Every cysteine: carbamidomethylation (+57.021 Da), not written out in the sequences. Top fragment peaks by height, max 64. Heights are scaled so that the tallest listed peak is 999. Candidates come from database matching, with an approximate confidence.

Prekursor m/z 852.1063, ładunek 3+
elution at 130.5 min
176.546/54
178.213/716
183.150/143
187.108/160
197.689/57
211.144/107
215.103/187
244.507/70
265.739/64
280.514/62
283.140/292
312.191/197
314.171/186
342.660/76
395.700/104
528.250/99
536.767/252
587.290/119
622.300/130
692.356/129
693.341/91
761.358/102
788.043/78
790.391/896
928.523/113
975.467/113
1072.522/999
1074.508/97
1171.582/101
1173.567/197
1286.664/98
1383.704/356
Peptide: DVVMTQSPLSLPITPGQPASISCR
Reliability: probable, 90%
Modifications: only the fixed ones; Calculated mass: 2553.2931 Da; Matched intensity: 78%; Residues the ladder does not order: D1-V2, M4-S7, P8-L11, G16-Q17, S20-R24
Explained peaks: internal PL-CO (183.15), a2 (187.11), internal PL (211.14), b2 (215.10), internal PGQ (283.14), internal PIT (312.19), b3 (314.17), y7^2+ (395.70), b5-H2O (528.25), y10^2+ (536.77), y11^2+ (587.29), y5 (622.30), y13^2+ (692.36), y6 (693.34), b7 (761.36), y7 (790.39), y9 (975.47), y10 (1072.52), b11 (1171.58), y11 (1173.57), y12 (1286.66), y13 (1383.70)

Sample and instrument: The material is from Macaca mulatta. Experimental condition: material: depleted plasma; health: cortical injury of primary motor cortex; time: 14 days after injury (before second infusion). Digestion enzyme: trypsin. Fragmentation was carried out by HCD, with Orbitrap Fusion Lumos as the instrument.